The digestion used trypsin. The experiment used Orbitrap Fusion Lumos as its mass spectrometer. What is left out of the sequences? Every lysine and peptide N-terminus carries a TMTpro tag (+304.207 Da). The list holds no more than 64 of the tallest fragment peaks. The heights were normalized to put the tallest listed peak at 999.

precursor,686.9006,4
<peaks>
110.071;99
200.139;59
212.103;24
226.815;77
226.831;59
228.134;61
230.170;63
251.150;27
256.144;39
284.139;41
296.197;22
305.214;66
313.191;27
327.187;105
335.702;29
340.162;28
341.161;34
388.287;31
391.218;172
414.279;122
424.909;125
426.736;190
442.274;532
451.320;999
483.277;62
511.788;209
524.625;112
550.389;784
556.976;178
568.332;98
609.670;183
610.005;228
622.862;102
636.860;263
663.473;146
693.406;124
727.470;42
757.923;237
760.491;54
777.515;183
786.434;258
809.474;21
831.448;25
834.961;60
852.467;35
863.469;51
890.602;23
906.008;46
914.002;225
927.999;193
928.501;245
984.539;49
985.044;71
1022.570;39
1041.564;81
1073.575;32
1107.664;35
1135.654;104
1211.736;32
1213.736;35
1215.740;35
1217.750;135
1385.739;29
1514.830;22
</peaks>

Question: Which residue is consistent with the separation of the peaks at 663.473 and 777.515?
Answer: A gap of 114.042 fits asparagine (N), residue mass 114.043.

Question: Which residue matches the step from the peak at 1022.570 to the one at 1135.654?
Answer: The two peaks differ by 113.084; this matches leucine or isoleucine (L/I), residue mass 113.084.

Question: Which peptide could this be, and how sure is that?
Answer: HPNQALGLHLEGPWLNLVK (99%)

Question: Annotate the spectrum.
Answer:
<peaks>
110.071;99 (imm(H))
200.139;59 (internal LN-CO)
212.103;24 (internal PN)
226.815;77 (unassigned)
226.831;59 (unassigned)
228.134;61 (internal LN)
230.170;63 (unassigned)
251.150;27 (internal LH)
256.144;39 (internal PW-CO)
284.139;41 (internal PW)
296.197;22 (unassigned)
305.214;66 (whole tag)
313.191;27 (unassigned)
327.187;105 (b3++)
335.702;29 (unassigned)
340.162;28 (internal PNQ)
341.161;34 (internal GPW)
388.287;31 (unassigned)
391.218;172 (b4++)
414.279;122 (a1)
424.909;125 (b9+++)
426.736;190 (b5++)
442.274;532 (b1)
451.320;999 (y1)
483.277;62 (b6++)
511.788;209 (b7++)
524.625;112 (b12+++)
550.389;784 (y2)
556.976;178 (b13+++)
568.332;98 (b8++)
609.670;183 (unassigned)
610.005;228 (unassigned)
622.862;102 (unassigned)
636.860;263 (b9++)
663.473;146 (y3)
693.406;124 (b10++)
727.470;42 (unassigned)
757.923;237 (b11++)
760.491;54 (y4-NH3)
777.515;183 (y4)
786.434;258 (b12++)
809.474;21 (unassigned)
831.448;25 (unassigned)
834.961;60 (b13++)
852.467;35 (b5)
863.469;51 (unassigned)
890.602;23 (y5)
906.008;46 (unassigned)
914.002;225 (unassigned)
927.999;193 (b14++)
928.501;245 (b14++ iso1)
984.539;49 (b15++)
985.044;71 (b15++ iso1)
1022.570;39 (b7)
1041.564;81 (b16++)
1073.575;32 (unassigned)
1107.664;35 (a8)
1135.654;104 (b8)
1211.736;32 (unassigned)
1213.736;35 (y8-NH3)
1215.740;35 (unassigned)
1217.750;135 (unassigned)
1385.739;29 (unassigned)
1514.830;22 (b11)
</peaks>

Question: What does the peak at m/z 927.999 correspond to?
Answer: m/z 927.999 = b14++; the first 14 residues (HPNQALGLHLEGPW), charge 2+.

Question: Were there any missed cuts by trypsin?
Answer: None present.

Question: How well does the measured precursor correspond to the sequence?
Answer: The expected m/z is 686.9018, making the error -1.8 ppm.

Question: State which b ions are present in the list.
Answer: b1, b3, b4, b5, b6, b7, b8, b9, b10, b11, b12, b13, b14, b15 and b16.